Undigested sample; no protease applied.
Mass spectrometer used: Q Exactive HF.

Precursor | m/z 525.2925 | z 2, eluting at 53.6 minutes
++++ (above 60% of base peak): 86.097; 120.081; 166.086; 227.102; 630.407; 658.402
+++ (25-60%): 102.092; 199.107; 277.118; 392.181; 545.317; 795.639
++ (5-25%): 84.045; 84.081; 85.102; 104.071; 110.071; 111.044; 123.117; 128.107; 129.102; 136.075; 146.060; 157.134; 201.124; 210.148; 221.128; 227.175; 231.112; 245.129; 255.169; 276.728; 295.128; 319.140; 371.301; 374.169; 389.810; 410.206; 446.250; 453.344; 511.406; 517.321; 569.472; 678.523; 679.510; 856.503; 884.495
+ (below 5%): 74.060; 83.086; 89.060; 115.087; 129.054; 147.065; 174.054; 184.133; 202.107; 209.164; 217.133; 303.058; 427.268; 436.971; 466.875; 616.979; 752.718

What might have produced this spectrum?
RAAFVLPEF
Confidence in the match: 0.99

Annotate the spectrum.
imm E-H2O 84.045; imm L/I 86.097; imm F 120.081; y1 166.086; int(PE-CO) 199.107; int(PE) 227.102; y2-H2O 277.118; y2 295.128; y3-H2O 374.169; y3 392.181; b4 446.250; a5 517.321; b5 545.317; a6 630.407; b6 658.402; a8 856.503; b8 884.495

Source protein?
Spermidine synthase (SRM, P19623), residues 285 to 293.